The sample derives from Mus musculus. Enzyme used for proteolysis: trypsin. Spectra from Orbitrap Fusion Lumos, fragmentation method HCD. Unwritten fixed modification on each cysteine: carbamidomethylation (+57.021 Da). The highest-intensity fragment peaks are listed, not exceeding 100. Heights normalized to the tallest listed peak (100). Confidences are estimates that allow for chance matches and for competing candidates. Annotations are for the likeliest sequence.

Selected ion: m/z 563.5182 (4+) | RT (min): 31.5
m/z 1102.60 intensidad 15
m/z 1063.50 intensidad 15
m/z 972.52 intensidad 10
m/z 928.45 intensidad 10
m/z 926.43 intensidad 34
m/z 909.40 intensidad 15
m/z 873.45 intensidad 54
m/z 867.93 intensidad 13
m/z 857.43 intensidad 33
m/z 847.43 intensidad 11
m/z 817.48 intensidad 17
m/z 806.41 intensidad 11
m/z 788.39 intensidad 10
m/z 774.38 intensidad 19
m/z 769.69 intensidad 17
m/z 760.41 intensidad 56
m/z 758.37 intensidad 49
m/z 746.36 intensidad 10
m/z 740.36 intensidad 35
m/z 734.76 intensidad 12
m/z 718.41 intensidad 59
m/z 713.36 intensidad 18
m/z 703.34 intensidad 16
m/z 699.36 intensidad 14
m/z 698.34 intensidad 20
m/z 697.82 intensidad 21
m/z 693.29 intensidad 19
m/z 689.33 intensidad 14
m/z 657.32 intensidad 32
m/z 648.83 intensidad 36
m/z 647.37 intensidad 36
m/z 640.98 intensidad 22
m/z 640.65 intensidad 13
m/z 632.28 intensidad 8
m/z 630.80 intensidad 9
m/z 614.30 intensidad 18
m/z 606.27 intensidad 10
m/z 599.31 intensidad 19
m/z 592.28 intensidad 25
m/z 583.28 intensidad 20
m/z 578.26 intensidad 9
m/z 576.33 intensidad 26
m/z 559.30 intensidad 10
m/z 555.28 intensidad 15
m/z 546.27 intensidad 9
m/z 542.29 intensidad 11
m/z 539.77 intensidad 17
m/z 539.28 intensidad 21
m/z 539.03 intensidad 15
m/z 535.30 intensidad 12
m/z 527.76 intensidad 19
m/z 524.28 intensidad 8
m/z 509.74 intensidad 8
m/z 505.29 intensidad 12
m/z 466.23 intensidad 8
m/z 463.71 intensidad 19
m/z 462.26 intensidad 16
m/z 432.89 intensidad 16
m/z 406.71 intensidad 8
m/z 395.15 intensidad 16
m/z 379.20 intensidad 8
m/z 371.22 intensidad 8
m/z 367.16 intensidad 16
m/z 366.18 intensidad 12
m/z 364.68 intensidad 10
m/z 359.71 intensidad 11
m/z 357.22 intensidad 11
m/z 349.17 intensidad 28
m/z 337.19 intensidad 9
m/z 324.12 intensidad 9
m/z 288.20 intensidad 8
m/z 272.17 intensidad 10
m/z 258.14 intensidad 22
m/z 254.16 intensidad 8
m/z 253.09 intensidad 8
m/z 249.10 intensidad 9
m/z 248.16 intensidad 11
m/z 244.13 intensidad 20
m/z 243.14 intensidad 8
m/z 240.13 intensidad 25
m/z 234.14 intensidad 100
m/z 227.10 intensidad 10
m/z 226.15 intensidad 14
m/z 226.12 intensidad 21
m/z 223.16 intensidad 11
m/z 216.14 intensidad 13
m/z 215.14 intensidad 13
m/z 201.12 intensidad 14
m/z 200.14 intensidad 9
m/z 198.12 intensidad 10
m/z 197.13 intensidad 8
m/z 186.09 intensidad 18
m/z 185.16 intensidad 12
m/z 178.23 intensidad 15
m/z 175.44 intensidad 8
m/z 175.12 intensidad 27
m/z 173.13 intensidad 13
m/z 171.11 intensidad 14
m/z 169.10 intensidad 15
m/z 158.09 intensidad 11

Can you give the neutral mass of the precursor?
Computed: 2250.044 Da. Method: (m/z − 1.00728) × 4.

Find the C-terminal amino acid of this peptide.
Lysine (K)

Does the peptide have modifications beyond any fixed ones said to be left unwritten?
Yes. To be listed: phosphorylation on S12.

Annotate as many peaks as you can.
a2 158.09
b2 186.09
y2-H2O 216.14
y2 234.14
y3 349.17
internal DKL 357.22
y6²⁺ 364.68
internal HID 366.18
y4 462.26
y8-H3PO4²⁺ 463.71
b5-H2O 524.28
y9-H3PO4²⁺ 527.76
p-H3PO4⁴⁺ 539.03
p-H3PO4⁴⁺+i 539.28
b5 542.29
y10-H3PO4²⁺ 592.28
y5 599.31
y11-H3PO4²⁺ 648.83
b6 657.32
y17³⁺ 689.33
y11²⁺ 697.82
b13-H3PO4²⁺ 713.36
b7-H2O 740.36
b7 758.37
y14-H3PO4²⁺ 806.41
b8 857.43
y8-H3PO4 926.43

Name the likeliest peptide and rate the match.
ANDKLDTVLEKS[Phospho]EEHIDSK
Est. probability: 0.99
Apparently also in the isolation window: GLSMAKEGVVAAAEKTK (3+, m/z 563.98): b2 171.11, y2 248.16, b3 258.14, y5 576.33, y6 647.37, y7 718.41, b8 774.38, y8 817.48, b9 873.45, b10 972.52, y11 1102.60